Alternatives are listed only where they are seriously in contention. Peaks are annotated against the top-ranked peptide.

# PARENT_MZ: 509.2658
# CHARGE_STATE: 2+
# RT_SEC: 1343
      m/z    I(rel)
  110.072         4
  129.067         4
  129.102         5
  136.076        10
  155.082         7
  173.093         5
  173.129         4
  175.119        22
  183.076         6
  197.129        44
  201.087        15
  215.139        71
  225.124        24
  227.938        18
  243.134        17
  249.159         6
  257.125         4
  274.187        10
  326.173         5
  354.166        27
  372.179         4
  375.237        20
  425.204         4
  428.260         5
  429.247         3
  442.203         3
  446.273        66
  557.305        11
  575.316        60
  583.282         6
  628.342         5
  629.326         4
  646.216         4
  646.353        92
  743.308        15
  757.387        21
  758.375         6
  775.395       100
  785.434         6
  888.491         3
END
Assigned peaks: 175.119 = y1; 274.187 = y2; 375.237 = y3; 446.273 = y4; 575.316 = y5; 646.353 = y6; 775.395 = y7; 243.134 = b2; 372.179 = b3; 428.260 = y4-H2O; 429.247 = y4-NH3; 557.305 = y5-H2O; 628.342 = y6-H2O; 629.326 = y6-NH3; 757.387 = y7-H2O; 758.375 = y7-NH3; 225.124 = b2-H2O; 354.166 = b3-H2O; 425.204 = b4-H2O; 215.139 = a2; 155.082 = int AT-H2O; 173.093 = int AT; 183.076 = int EA-H2O; 201.087 = int EA
First choice: ELEAEATVR
Posterior probability: 0.99
PTMs: none
Calculated monoisotopic mass: 1016.5138 Da
Precursor mass error: +3.1 ppm
Bonds covered: 7 of 8
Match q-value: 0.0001
Residues whose order the peaks leave open: E1-L2

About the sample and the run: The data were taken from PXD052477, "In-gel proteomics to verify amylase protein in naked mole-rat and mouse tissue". The study covers Mus musculus and Heterocephalus glaber. Recorded for this sample: extract: in-gel tryptic digest. Digestion enzyme: trypsin. Fragment spectra were generated by HCD and measured on Orbitrap Exploris 480.